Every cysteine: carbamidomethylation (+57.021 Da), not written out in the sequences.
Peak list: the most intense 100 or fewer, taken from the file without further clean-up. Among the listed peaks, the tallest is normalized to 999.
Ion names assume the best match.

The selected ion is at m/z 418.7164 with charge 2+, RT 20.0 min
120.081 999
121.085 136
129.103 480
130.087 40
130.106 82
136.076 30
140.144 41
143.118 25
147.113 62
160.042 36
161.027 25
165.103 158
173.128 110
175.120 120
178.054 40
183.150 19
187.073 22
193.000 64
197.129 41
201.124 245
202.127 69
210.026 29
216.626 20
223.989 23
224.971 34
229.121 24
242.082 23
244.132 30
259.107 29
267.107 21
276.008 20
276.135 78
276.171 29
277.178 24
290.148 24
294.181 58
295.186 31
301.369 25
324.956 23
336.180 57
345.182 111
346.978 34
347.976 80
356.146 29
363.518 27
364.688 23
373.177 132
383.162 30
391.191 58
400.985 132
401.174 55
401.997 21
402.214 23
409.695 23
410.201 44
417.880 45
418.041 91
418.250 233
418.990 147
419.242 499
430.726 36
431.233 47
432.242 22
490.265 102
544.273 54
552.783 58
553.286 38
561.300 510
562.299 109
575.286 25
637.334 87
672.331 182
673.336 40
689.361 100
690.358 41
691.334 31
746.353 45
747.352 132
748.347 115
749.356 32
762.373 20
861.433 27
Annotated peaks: 175.120 y1 +R, 391.191 y3 +ES, 490.265 y4 +V, 561.300 y5 +A, 276.135 b2 +KM(ox), 575.286 b5 +AVE, 373.177 y3-H2O, 544.273 y5-NH3, 259.107 b2-NH3, 410.201 parent-NH3++, 562.299 y5 iso1
Plausible peptides:
#1 KM(ox)AVESR (confidence 90%)
Modifications: oxidation on M2
Elemental formula: C33H61N11O12S
Precursor error: -4.7 ppm
Bonds covered: 5 of 6
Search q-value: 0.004
Organism: Homo sapiens
Neutral mass: 835.418 Da
Order taken from the database: K1-M2

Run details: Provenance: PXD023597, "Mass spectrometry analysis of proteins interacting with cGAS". The sample was sourced from Homo sapiens. The study looks for proteins that associate with the DNA sensor cGAS. HEK293A cells expressing SFB-tagged cGAS or an empty vector, infected with HSV-1 or mock-infected, were used for S-protein pull-down followed by mass spectrometry. PCBP2 was then followed up as a negative regulator of cGAS activity. Experimental condition: strain: HEK293A; material: cell lysate immunoprecipitate; extract: S-protein agarose pull-down, SDS-PAGE gel slices, trypsin digest. Digest: trypsin. Data were collected with HCD fragmentation on LTQ Orbitrap Elite.